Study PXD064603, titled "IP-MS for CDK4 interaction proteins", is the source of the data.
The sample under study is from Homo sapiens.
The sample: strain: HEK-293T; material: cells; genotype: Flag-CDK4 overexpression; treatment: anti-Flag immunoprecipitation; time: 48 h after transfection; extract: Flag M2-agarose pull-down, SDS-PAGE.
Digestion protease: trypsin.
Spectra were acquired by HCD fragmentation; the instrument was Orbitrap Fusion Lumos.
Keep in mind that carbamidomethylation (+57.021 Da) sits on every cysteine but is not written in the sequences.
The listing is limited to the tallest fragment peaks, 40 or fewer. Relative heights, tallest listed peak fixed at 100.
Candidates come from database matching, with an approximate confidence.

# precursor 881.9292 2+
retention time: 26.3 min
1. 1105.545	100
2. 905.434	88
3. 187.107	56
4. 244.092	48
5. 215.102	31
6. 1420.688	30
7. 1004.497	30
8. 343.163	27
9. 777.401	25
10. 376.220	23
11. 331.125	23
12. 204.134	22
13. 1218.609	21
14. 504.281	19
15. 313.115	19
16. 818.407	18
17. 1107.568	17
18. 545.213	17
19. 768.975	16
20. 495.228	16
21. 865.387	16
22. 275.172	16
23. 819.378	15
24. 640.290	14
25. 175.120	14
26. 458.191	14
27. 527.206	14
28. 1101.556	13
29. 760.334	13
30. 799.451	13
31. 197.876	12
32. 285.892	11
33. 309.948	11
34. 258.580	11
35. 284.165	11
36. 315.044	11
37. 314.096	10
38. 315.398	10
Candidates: unidentified